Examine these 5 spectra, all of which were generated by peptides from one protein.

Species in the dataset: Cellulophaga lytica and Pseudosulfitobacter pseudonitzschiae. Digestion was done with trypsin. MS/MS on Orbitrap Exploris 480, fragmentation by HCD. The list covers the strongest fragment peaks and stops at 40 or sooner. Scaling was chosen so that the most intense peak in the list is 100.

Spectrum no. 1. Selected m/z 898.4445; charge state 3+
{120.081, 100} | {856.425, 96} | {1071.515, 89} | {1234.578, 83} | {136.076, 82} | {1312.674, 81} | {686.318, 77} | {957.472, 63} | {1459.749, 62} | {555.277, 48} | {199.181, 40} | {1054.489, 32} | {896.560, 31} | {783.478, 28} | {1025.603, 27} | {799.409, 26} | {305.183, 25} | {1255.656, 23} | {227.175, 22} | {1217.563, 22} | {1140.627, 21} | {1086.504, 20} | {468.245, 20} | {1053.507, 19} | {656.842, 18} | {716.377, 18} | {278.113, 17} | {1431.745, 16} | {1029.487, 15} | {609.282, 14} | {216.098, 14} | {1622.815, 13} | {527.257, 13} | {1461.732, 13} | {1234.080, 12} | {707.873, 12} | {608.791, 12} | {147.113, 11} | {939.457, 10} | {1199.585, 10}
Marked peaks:
147.113 y1 +K
305.183 y3 +SA
468.245 y4 +Y
555.277 y5 +S
686.318 y6 +M
799.409 y7 +I
856.425 y8 +G
957.472 y9 +T
1071.515 y10 +N
1234.578 y11 +Y
1234.080 y22²⁺
227.175 b2 +IL
783.478 b7
896.560 b8 +L
1025.603 b9 +E
1140.627 b10 +D
1255.656 b11 +D
1312.674 b12 +G
656.842 b12²⁺
1459.749 b13 +F
1622.815 b14 +Y
939.457 y9-H2O
1053.507 y10-H2O
1054.489 y10-NH3
527.257 y10-H2O²⁺
1217.563 y11-NH3
608.791 y11-H2O²⁺
609.282 y11-NH3²⁺
199.181 a2
1431.745 a13
216.098 int. NT
278.113 int. YN
120.081 imm(F)
136.076 imm(Y)
Top candidate: ILSIREALEDDGFYNTGIMSYSAK (99%)

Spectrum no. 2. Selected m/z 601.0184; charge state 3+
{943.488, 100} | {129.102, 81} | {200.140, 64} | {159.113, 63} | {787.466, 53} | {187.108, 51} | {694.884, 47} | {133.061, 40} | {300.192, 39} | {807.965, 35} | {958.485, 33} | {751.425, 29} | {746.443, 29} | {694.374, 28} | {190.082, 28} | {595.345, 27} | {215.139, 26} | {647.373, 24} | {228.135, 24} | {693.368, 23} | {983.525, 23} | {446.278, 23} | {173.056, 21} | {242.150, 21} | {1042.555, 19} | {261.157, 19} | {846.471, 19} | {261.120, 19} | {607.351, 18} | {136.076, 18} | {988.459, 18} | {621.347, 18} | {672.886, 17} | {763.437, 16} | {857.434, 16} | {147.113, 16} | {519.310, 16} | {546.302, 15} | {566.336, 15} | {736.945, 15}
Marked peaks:
147.113 y1 +K
261.157 y2 +N
943.488 y8
1042.555 y9 +V
621.347 y11²⁺ +AK
694.884 y12²⁺ +F
751.425 y13²⁺ +L
807.965 y14²⁺ +L
187.108 b2 +SV
300.192 b3 +L
129.102 y1-H2O
159.113 a2
446.278 int. FAKV
Top candidate: SVLLFAKVPDNLKDNK (90%)

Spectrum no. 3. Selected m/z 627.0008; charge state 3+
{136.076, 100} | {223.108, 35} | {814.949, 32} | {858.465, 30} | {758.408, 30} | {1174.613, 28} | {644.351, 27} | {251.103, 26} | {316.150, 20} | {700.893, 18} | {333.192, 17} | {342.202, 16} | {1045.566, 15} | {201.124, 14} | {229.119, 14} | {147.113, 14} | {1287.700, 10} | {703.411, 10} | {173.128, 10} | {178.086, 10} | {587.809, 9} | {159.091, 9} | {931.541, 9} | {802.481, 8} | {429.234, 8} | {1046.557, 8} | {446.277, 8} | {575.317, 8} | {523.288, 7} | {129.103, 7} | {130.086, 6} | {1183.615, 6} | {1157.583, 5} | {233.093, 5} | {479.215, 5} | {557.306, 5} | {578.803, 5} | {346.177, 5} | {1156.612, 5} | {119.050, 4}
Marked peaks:
147.113 y1 +K
333.192 y2 +W
446.277 y3 +L
575.317 y4 +E
703.411 y5 +K
802.481 y6 +V
1045.566 y8 +NE
523.288 y8²⁺
1174.613 y9 +E
587.809 y9²⁺
1287.700 y10 +L
644.351 y10²⁺
700.893 y11²⁺ +L
758.408 y12²⁺ +D
814.949 y13²⁺ +L
858.465 y14²⁺ +S
251.103 b2 +YS
479.215 b4 +LD
129.103 y1-H2O
130.086 y1-NH3
557.306 y4-H2O
1157.583 y9-NH3
578.803 y9-H2O²⁺
233.093 b2-H2O
346.177 b3-H2O
223.108 a2
173.128 int. SL-CO
201.124 int. SL
229.119 int. LD
316.150 int. SLD
342.202 int. LDL
429.234 int. SLDL
136.076 imm(Y)
159.091 imm(W)
Top candidate: YSLDLLENEVKELWK (99%)

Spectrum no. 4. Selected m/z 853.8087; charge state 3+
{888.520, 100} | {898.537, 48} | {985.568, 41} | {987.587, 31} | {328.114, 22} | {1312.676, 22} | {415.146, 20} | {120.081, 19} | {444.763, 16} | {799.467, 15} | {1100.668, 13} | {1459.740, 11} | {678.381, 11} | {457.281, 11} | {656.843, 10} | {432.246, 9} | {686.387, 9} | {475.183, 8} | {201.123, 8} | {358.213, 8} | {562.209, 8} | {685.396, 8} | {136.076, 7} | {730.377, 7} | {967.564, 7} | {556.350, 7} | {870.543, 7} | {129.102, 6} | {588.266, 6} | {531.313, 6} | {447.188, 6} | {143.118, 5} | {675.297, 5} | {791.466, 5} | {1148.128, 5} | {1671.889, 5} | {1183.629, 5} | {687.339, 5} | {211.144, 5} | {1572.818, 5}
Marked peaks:
432.246 y4
531.313 y5 +V
678.381 y6 +F
791.466 y7 +L
888.520 y8 +P
444.763 y8²⁺
987.587 y9 +V
1100.668 y10 +L
201.123 b2 +SL
686.387 b6
799.467 b7 +I
898.537 b8 +V
985.568 b9 +S
1312.676 b12 +PDD
656.843 b12²⁺
1459.740 b13 +F
730.377 b13²⁺
1572.818 b14 +L
1671.889 b15 +V
129.102 y1-H2O
967.564 b9-H2O
870.543 a8
211.144 int. PL
328.114 int. PDD
358.213 int. PLF
415.146 int. SPDD
457.281 int. FLVP
475.183 int. PDDF
556.350 int. PLFVV
588.266 int. PDDFL
685.396 int. PLFVVE
687.339 int. PDDFLV
120.081 imm(F)
Top candidate: SLVRETIVSPDDFLVPLFVVEGK (99%)

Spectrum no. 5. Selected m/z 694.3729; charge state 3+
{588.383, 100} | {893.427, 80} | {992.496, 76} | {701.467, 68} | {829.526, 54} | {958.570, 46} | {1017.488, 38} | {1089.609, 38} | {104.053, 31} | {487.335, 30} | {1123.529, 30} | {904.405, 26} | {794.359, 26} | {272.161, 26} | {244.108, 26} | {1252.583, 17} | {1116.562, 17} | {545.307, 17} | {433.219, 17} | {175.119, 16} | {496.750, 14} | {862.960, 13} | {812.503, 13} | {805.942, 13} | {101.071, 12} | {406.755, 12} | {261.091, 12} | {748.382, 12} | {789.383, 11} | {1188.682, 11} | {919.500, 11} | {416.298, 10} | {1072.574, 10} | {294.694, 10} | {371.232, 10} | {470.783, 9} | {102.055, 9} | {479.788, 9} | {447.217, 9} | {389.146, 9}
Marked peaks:
175.119 y1 +R
416.298 y3 +IK
487.335 y4 +A
588.383 y5 +T
294.694 y5²⁺
701.467 y6 +L
829.526 y7 +Q
958.570 y8 +E
479.788 y8²⁺
1089.609 y9 +M
545.307 y9²⁺
1188.682 y10 +V
805.942 y14²⁺
862.960 y15²⁺ +N
919.500 y16²⁺ +L
244.108 b2 +GW
794.359 b7
893.427 b8 +V
447.217 b8²⁺
992.496 b9 +V
496.750 b9²⁺
1123.529 b10 +M
1252.583 b11 +E
812.503 y7-NH3
406.755 y7-NH3²⁺
470.783 y8-H2O²⁺
1072.574 y9-NH3
789.383 b14-NH3²⁺
261.091 int. ME
389.146 int. MEQ
101.071 imm(Q)
102.055 imm(E)
104.053 imm(M)
Top candidate: GWLNHDAVVMEQLTAIKR (99%)

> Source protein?
Delta-aminolevulinic acid dehydratase (Celly_1559, F0R9Q1, Cellulophaga lytica).

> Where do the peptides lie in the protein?
SLVRETIVSPDDFLVPLFVVEGK (18-40), YSLDLLENEVKELWK (55-69), SVLLFAKVPDNLKDNK (74-89), ILSIREALEDDGFYNTGIMSYSAK (173-196), GWLNHDAVVMEQLTAIKR (293-310).

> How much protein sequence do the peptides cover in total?
96 of the 329 residues, or 29%.